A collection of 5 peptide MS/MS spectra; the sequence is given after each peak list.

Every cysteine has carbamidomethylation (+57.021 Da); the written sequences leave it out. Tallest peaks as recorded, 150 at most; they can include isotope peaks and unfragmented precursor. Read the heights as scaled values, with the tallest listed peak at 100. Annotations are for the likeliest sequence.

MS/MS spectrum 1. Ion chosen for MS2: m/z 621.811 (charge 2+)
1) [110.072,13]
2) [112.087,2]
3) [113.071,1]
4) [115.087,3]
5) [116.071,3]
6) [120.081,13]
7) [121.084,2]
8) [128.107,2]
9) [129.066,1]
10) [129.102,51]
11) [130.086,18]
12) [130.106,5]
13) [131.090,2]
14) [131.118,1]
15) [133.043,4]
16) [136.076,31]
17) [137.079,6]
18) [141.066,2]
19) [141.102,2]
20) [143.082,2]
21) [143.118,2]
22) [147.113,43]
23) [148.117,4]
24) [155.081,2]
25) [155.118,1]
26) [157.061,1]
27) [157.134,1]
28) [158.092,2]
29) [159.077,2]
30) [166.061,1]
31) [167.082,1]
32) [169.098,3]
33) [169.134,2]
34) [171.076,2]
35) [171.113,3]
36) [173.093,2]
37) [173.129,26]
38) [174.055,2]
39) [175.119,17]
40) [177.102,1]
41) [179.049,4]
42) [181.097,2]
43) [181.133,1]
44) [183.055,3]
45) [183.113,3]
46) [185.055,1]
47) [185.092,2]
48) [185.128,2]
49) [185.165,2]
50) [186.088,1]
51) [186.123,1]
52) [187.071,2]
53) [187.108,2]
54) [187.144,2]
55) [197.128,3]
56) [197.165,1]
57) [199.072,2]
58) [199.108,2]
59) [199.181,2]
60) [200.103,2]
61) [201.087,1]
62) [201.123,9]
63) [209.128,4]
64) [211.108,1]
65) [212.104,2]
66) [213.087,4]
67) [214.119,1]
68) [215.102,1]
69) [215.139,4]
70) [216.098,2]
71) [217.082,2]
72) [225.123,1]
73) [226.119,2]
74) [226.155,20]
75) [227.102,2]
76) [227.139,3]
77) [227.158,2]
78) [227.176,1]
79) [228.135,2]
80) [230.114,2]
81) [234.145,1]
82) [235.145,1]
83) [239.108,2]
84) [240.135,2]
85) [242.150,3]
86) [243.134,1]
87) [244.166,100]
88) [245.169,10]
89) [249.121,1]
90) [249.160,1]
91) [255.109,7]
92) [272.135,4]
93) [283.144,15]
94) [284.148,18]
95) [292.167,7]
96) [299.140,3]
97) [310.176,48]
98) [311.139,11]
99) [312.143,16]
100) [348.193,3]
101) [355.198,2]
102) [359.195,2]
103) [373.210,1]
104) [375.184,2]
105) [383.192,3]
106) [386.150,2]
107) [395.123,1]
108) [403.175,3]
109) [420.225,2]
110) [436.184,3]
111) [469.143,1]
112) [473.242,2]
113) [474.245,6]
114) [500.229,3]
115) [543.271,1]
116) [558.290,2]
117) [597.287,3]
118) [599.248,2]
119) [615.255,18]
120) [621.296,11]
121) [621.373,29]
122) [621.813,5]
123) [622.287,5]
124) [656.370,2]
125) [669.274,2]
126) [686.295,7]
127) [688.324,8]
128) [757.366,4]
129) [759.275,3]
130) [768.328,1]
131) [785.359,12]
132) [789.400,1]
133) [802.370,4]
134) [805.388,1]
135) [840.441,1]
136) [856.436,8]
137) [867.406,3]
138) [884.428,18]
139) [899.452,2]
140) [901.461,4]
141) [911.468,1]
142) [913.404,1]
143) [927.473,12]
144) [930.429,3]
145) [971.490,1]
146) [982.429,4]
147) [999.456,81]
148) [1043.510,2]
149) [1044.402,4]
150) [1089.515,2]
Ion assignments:
- imm. R-NH3, 112.087
- y1-H2O, 129.102
- y1-NH3, 130.086
- y1-H2O+i, 130.106
- y1-NH3+i, 131.090
- internal-AV-CO, 143.118
- y1, 147.113
- y1+i, 148.117
- internal-DA-CO, 159.077
- internal-AV, 171.113
- internal-PD-CO, 185.092
- internal-DA, 187.071
- internal-VD-CO, 187.108
- internal-PD, 213.087
- internal-VD, 215.102
- y2-H2O, 226.155
- y2-NH3, 227.139
- y2-H2O+i, 227.158
- y2, 244.166
- y2+i, 245.169
- b2-NH3, 255.109
- b2, 272.135
- y3, 359.195
- a3, 375.184
- internal-PDAV, 383.192
- b3-NH3, 386.150
- b3, 403.175
- b4, 500.229
- internal-PDAVVD, 597.287
- b5, 615.255
- precursor^2, 621.813
- b6, 686.295
- a7, 757.366
- b7-NH3, 768.328
- b7, 785.359
- y8, 840.441
- a8, 856.436
- b8-NH3, 867.406
- b8, 884.428
- y9, 971.490
- b9-NH3, 982.429
- b9, 999.456
First choice: DRMPDAVVDPK (almost certain, 99%)

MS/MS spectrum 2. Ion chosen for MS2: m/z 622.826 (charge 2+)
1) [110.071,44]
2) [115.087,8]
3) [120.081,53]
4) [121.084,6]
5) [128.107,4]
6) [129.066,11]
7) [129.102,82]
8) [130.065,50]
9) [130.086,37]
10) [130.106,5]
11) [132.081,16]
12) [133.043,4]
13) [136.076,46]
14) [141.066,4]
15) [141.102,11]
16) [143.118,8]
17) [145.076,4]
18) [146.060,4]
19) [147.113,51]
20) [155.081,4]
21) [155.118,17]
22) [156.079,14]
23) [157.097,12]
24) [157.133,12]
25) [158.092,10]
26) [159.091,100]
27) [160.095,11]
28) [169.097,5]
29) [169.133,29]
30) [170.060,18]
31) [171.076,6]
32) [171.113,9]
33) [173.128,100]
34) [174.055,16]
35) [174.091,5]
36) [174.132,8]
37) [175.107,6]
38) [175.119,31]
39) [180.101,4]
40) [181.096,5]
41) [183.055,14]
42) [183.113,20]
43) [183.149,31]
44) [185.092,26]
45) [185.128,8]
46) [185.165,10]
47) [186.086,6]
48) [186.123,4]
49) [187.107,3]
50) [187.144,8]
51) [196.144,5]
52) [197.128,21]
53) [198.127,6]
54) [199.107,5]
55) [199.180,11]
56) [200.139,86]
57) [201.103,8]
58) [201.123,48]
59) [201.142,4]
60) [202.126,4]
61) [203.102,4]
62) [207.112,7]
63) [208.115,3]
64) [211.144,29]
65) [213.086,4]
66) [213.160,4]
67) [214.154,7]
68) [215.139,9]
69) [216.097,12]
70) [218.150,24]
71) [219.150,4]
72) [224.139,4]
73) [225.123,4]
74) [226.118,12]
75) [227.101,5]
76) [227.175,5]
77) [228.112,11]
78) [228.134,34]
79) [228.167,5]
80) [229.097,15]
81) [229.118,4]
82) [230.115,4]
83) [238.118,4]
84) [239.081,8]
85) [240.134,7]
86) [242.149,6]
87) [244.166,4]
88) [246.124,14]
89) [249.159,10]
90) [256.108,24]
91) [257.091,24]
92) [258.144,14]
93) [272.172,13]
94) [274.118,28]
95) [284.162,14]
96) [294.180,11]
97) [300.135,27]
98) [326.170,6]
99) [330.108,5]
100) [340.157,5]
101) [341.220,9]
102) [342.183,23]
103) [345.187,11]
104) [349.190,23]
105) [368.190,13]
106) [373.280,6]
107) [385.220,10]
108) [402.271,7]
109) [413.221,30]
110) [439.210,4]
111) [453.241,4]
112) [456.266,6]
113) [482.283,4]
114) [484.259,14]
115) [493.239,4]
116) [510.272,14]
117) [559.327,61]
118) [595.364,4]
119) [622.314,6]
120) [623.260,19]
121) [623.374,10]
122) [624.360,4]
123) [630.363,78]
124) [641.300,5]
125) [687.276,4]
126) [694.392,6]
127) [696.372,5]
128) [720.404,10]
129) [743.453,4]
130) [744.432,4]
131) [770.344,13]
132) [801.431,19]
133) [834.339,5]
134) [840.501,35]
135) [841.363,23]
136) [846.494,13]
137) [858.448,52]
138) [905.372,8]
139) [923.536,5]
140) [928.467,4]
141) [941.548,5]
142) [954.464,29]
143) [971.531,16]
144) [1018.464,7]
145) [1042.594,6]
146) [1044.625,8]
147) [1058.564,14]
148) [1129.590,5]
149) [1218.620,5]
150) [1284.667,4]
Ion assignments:
- y1-H2O, 129.102
- y1-NH3, 130.086
- y1-H2O+i, 130.106
- y1, 147.113
- imm. W, 159.091
- imm. W+i, 160.095
- y2-H2O, 200.139
- y2-NH3, 201.123
- y2-H2O+i, 201.142
- y2-NH3+i, 202.126
- y2, 218.150
- internal-IGG, 228.134
- internal-SIG-H2O, 240.134
- a2, 246.124
- b2-H2O, 256.108
- internal-SIG, 258.144
- b2, 274.118
- internal-PLM, 342.183
- y3, 349.190
- internal-APLM, 413.221
- y5, 559.327
- y6, 630.363
- y8, 801.431
- y9, 858.448
- y10, 971.531
- y11, 1058.564
First choice: WSIGGNAPLMAK (almost certain, 99%)

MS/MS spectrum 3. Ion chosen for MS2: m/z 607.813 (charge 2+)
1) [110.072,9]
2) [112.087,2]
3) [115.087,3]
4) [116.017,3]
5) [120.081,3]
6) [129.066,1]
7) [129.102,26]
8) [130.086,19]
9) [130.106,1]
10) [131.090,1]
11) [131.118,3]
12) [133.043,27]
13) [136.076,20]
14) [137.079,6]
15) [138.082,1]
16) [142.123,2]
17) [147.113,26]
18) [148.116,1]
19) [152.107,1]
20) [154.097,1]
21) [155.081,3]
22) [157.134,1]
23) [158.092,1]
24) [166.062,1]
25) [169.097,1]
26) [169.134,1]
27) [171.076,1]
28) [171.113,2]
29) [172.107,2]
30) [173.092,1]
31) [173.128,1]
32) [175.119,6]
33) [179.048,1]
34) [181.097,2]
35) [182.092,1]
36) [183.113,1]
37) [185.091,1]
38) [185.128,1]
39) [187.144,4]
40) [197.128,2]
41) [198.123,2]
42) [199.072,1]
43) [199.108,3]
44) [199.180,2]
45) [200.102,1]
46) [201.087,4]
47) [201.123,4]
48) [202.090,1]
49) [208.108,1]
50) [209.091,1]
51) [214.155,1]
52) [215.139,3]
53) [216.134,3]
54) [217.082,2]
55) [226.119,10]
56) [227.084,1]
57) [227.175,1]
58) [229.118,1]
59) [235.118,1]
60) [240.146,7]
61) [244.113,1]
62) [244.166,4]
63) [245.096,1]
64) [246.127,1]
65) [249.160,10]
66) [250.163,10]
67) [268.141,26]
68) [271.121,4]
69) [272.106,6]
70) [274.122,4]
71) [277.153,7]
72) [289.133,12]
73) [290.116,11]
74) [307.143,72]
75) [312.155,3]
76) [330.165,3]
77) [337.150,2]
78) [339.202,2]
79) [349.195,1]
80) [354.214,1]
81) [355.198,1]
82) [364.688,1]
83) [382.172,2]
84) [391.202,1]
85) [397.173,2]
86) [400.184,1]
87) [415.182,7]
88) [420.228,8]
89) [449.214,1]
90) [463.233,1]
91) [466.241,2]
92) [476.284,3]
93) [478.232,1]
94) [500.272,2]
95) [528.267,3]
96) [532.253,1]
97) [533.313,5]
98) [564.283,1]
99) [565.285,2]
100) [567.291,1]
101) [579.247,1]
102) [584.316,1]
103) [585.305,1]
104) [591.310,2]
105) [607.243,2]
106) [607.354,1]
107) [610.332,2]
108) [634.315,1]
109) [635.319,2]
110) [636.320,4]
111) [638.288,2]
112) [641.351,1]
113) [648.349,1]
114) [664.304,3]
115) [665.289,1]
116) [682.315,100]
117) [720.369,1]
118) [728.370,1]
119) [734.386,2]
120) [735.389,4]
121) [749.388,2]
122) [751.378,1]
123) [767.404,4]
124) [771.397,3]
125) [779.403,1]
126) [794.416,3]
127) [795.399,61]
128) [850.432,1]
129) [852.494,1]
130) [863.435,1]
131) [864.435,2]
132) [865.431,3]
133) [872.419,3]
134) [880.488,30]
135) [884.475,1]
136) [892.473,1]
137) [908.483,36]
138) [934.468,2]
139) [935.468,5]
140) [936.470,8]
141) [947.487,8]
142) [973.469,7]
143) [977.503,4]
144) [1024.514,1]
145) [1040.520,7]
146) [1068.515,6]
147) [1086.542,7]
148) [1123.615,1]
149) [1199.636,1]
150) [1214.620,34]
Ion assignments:
- imm. R-NH3, 112.087
- y1-H2O, 129.102
- y1-NH3, 130.086
- y1-H2O+i, 130.106
- y1-NH3+i, 131.090
- imm. C(cam), 133.043
- y1, 147.113
- y1+i, 148.116
- internal-PT-CO, 171.113
- internal-PT-H2O, 181.097
- internal-TD-H2O, 199.072
- internal-PT, 199.108
- internal-II-CO, 199.180
- internal-DI-CO, 201.123
- internal-TD, 217.082
- internal-II, 227.175
- internal-DI, 229.118
- a2, 240.146
- internal-IC-CO, 246.127
- b2, 268.141
- internal-IC, 274.122
- y2-H2O, 289.133
- y2-NH3, 290.116
- y2, 307.143
- internal-TDI-H2O, 312.155
- internal-TDI, 330.165
- internal-PTTD, 415.182
- y3, 420.228
- b4-NH3, 449.214
- b4, 466.241
- internal-PTTDI, 528.267
- y4, 533.313
- b5, 567.291
- internal-PTTDII, 641.351
- b6-H2O, 664.304
- b6-NH3, 665.289
- b6, 682.315
- y6, 749.388
- a7, 767.404
- b7, 795.399
- y7, 850.432
- a8, 880.488
- b8, 908.483
- y8, 947.487
- a9, 1040.520
- b9, 1068.515
- precursor, 1214.620
First choice: (pyro)-QRPTTDIICK (almost certain, 99%)

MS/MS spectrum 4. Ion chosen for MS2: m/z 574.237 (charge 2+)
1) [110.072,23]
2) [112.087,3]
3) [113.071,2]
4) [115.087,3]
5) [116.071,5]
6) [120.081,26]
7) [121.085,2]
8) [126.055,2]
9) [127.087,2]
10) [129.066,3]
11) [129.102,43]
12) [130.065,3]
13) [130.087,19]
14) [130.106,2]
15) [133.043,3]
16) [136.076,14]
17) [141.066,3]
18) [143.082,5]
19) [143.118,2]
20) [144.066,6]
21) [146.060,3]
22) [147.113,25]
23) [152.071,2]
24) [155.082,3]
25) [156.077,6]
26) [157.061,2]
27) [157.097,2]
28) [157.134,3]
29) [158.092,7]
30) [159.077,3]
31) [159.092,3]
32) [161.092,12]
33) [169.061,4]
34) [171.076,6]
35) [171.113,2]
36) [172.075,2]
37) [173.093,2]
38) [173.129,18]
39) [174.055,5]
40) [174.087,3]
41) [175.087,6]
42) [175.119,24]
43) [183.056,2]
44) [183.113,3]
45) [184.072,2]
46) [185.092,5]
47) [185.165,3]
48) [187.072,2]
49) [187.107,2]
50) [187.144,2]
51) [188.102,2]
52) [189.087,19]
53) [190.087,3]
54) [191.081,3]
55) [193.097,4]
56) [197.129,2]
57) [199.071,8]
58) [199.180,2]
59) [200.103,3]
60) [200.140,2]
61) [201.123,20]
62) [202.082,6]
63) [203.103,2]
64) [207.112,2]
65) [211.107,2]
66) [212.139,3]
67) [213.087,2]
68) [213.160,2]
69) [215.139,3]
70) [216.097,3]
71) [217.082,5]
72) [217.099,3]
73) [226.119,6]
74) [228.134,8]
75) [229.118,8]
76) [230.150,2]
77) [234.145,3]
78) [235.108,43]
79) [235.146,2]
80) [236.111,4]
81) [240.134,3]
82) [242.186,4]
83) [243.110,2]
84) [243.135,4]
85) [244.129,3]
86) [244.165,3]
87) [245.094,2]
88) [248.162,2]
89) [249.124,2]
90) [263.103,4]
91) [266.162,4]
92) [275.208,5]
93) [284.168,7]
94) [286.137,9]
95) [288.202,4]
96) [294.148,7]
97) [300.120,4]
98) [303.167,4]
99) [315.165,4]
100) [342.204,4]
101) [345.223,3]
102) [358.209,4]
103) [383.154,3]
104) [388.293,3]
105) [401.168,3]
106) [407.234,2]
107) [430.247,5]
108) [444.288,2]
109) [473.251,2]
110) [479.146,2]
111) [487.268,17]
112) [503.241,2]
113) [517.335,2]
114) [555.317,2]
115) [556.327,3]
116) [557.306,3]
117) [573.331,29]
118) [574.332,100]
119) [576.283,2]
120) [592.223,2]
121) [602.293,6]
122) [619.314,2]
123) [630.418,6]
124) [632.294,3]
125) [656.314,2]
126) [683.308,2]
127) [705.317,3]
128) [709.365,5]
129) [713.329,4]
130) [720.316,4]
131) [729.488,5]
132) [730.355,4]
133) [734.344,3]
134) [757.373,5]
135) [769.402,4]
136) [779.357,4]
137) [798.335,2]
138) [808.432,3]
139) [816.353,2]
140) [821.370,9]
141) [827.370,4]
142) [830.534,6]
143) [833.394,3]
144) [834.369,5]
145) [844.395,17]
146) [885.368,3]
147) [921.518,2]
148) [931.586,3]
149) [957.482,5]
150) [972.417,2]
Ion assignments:
- imm. F, 120.081
- imm. F+i, 121.085
- y1-H2O, 129.102
- y1-NH3, 130.087
- y1-H2O+i, 130.106
- y1, 147.113
- y2-CH4SO, 230.150
- a2, 235.108
- a2+i, 236.111
- b2-H2O, 245.094
- b2, 263.103
- y2, 294.148
- y3, 407.234
- y5-CH4SO, 619.314
- y5, 683.308
- y6-CH4SO, 734.344
- y6, 798.335
- y7-CH4SO, 821.370
- y7, 885.368
First choice: DFSDM(ox)EIM(ox)K (highly likely, 90%)

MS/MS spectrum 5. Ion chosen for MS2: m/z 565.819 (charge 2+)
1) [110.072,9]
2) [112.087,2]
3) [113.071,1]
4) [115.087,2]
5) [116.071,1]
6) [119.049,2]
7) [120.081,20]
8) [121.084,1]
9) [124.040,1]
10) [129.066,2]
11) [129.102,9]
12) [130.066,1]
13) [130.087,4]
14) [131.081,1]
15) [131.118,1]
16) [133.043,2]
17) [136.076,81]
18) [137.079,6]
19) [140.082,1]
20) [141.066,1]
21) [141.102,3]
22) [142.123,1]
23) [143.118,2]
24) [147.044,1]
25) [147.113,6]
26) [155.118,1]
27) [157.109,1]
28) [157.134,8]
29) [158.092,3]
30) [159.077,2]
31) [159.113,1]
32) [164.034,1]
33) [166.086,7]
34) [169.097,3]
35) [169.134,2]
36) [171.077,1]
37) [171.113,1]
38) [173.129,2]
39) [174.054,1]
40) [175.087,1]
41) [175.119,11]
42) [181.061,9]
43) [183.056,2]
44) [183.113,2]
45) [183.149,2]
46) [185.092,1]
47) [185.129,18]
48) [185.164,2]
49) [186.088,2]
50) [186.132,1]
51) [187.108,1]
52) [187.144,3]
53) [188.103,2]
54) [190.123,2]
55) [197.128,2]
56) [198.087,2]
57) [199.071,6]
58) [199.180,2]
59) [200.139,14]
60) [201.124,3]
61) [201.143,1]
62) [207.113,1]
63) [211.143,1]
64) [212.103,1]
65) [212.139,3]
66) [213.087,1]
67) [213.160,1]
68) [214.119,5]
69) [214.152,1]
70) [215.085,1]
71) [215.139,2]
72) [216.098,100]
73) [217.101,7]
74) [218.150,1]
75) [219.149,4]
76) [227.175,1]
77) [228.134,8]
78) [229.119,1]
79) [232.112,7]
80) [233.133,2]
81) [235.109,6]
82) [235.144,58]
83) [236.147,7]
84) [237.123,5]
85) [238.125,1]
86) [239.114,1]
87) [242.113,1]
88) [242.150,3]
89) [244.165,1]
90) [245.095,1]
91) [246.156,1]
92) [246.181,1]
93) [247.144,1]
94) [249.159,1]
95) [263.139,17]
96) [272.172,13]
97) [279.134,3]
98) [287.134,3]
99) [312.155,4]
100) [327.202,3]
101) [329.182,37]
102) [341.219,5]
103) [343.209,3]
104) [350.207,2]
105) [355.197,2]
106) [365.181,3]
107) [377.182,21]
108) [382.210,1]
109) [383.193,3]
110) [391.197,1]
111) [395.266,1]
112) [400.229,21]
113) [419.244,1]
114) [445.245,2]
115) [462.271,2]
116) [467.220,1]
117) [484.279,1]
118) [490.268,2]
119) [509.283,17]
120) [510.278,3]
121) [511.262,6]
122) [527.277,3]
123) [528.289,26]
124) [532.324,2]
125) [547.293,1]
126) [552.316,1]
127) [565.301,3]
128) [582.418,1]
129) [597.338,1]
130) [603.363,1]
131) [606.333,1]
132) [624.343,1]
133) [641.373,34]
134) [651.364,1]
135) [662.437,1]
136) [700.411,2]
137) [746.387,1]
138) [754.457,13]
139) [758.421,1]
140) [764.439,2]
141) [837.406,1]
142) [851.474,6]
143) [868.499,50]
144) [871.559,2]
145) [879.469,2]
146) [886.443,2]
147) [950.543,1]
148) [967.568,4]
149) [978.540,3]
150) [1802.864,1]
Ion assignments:
- imm. R-NH3, 112.087
- internal-GA, 129.066
- imm. Y, 136.076
- imm. Y+i, 137.079
- internal-AP-CO, 141.102
- y1-H2O, 157.109
- y1-NH3, 158.092
- internal-AP, 169.097
- y1, 175.119
- internal-QG, 186.088
- internal-LL-CO, 199.180
- internal-NL-CO, 200.139
- internal-NL-CO+i, 201.143
- internal-VN, 214.119
- internal-LL, 227.175
- internal-NL, 228.134
- a2, 235.144
- a2+i, 236.147
- internal-LQ, 242.150
- b2, 263.139
- y2, 272.172
- internal-VNL, 327.202
- internal-NLL, 341.219
- y3, 343.209
- b3, 377.182
- y4, 400.229
- a4, 462.271
- b4, 490.268
- y5-NH3, 511.262
- y5, 528.289
- y6-NH3, 624.343
- y6, 641.373
- y7, 754.457
- y8-NH3, 851.474
- y8, 868.499
- y9-NH3, 950.543
- y9, 967.568
First choice: YVNLLQGAPR (almost certain, 99%)

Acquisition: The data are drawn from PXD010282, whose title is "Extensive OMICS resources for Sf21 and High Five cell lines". The study covers Spodoptera frugiperda and Trichoplusia ni. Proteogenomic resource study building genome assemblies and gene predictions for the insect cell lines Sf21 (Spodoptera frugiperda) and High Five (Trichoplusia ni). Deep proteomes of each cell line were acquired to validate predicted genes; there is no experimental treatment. Proteins were subjected to digestion with trypsin. Fragment m/z values are singly charged equivalents where a charge could be assigned, and as recorded otherwise.